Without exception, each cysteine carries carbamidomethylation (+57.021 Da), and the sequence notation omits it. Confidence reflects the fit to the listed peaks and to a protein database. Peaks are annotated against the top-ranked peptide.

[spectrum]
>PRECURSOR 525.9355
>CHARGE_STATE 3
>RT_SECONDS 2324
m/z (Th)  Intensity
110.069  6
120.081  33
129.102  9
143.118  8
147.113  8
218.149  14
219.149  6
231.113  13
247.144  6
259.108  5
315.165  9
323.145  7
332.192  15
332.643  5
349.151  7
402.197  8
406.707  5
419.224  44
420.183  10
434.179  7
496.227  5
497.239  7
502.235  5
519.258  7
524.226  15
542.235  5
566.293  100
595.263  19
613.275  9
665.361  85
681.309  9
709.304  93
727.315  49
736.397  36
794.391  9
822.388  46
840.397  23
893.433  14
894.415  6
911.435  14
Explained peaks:
m/z 147.113: y1
m/z 218.149: y2
m/z 332.192: y3
m/z 419.224: y4
m/z 566.293: y5
m/z 665.361: y6
m/z 736.397: y7
m/z 542.235: b4
m/z 613.275: b5
m/z 727.315: b6
m/z 840.397: b7
m/z 911.435: b8
m/z 129.102: y1-18
m/z 315.165: y3-17
m/z 402.197: y4-17
m/z 259.108: b2-18
m/z 524.226: b4-18
m/z 595.263: b5-18
m/z 709.304: b6-18
m/z 822.388: b7-18
m/z 893.433: b8-18
m/z 894.415: b8-17
m/z 497.239: b9-17(2+)
m/z 219.149: int(VF-28)
m/z 247.144: int(VF)
m/z 323.145: int(HAN)
m/z 349.151: int(FSN)
m/z 110.069: immonium H
m/z 120.081: immonium F
Putative IDs:
  EFQHANIAVFSNAK (confident)
Mods: none
Formula: C71H106N20O21
Mass error: +0.3 ppm
Explained intensity: 89%
Bonds covered: 10 of 13
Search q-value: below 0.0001
Source protein: Aspartate-semialdehyde dehydrogenase (SMACR_01246, A0A8S8ZET6)
Organism: Sordaria macrospora
Precursor neutral mass: 1574.785 Da

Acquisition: Sample origin: Sordaria macrospora. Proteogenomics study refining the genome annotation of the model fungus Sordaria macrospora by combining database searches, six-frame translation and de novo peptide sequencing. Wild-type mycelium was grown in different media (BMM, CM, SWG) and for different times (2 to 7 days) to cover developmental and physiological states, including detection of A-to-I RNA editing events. Sample conditions: strain: R19027 (wild type); genotype: wild type; genome: PRJNA391581; material: mycelium; time: 7 days; medium: BMM liquid medium; method: trypsin digestion, pH 8. Protease used: trypsin.